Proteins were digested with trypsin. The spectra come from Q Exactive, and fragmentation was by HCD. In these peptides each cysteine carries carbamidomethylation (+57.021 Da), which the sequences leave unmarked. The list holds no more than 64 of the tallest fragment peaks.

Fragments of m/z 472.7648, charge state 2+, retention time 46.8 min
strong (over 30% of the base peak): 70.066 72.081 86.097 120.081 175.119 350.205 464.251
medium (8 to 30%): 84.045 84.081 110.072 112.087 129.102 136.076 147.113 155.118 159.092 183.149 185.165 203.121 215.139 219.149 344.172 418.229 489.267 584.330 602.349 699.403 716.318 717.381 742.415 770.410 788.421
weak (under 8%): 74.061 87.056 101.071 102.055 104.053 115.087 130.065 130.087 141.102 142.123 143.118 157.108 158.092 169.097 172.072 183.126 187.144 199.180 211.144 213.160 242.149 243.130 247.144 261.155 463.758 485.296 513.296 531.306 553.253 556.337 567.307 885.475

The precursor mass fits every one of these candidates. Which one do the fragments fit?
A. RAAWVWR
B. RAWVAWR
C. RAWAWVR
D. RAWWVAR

RAWVAWR, listed as B.

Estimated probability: 99%
Fragment assignments: [(175.119, "y1"), (531.306, "y4"), (717.381, "y5"), (788.421, "y6"), (513.296, "b4"), (584.330, "b5"), (770.410, "b6"), (157.108, "y1-H2O"), (158.092, "y1-NH3"), (344.172, "y2-NH3"), (567.307, "b5-NH3"), (485.296, "a4"), (556.337, "a5"), (742.415, "a6"), (463.758, "parent-H2O^2"), (464.251, "parent-NH3^2"), (72.081, "immonium V"), (112.087, "immonium R-NH3"), (159.092, "immonium W")]